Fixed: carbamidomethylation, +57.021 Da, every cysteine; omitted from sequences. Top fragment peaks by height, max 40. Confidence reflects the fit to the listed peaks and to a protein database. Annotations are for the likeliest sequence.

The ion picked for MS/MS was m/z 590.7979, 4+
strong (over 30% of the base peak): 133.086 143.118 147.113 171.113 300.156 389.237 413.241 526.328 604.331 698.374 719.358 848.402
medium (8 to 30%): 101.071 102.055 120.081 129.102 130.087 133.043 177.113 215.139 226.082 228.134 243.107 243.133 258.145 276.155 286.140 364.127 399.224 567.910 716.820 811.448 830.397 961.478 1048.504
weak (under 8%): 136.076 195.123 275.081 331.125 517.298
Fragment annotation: y1 at 147.11; y2 at 276.16; y3 at 389.24; y3^2 at 195.12; y4 at 517.30; y5 at 604.33; y6 at 719.36; y7 at 848.40; y8 at 961.48; y9 at 1048.50; b2 at 171.11; b3 at 300.16; b4 at 413.24; b5 at 526.33; b7 at 698.37; b8 at 811.45; y1-H2O at 129.10; y1-NH3 at 130.09; y2-H2O at 258.15; y7-H2O at 830.40; y12-H2O^2 at 716.82; a2 at 143.12; EL-CO internal at 215.14; VQ internal at 228.13; QN internal at 243.11; EL internal at 243.13; NC internal at 275.08; LGD internal at 286.14; DSQ internal at 331.13; LLGD internal at 399.22; imm Q at 101.07; imm E at 102.06; imm C(cam) at 133.04
Best match: AVELLGDIVQNCSLEDSQIEK
ID confidence: very high, 99%
Molecular formula: C99H166N26O38S
Monoisotopic mass: 2359.1577 Da
Backbone bonds with an ion: 15 of 20
Organism: Homo sapiens
Observed mass: 2359.162 Da

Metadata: This one is from Homo sapiens. The sample: material: colorectal tissue, microdissected cells (FFPE); clinical group: normal mucosa. Digestion of the proteins employed trypsin. Precursor fragmentation: HCD.